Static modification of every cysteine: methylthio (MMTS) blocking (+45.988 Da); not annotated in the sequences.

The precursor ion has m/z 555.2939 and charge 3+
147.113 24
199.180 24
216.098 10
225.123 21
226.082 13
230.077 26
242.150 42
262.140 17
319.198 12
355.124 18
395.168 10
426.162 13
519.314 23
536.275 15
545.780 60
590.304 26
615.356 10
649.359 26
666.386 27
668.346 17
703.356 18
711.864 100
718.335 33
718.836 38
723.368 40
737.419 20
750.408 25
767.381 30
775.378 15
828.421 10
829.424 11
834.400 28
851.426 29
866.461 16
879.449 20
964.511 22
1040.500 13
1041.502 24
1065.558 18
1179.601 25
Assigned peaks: y1 +K = 147.11, y2 +D = 262.14, y6 = 723.37, y7 +Q = 851.43, y8 +L = 964.51, y9 +T = 1065.56, y10 +N = 1179.60, y10^2 = 590.30, y12^2 +GV = 668.35, y13^2 +S = 711.86, b2 +LQ = 242.15, y7-NH3 = 834.40, y13-NH3^2 = 703.36, y14-NH3^2 = 767.38, b2-NH3 = 225.12, internal QS = 216.10
Potential peptides:
1. LQSGVNTLQGFKEDK (confident)
Modifications: none | Chemical formula: C72H118N20O25 | Calculated mass: 1662.8577 Da | Error: +1.3 ppm | Bonds covered: 9 of 14 | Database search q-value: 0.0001 | Protein: Bromodomain-containing protein 7 (Brd7, O88665) | Residues: 378-392 | Order taken from the database: L1-Q2, G4-V5, G10-E13

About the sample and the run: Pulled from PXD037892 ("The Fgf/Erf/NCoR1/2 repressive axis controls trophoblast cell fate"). organism=Mus musculus. Conditions of this sample: strain: TSGFP trophoblast stem cell line; material: trophoblast stem cells; genotype: Tbl1x-3xFlag overexpression; treatment: PD0325901; dose: 3 µM; extract: anti-FLAG co-immunoprecipitation of nuclear extract, on-bead digest; method: Orbitrap Fusion Lumos. Proteins were proteolysed with trypsin. Fragmented using HCD.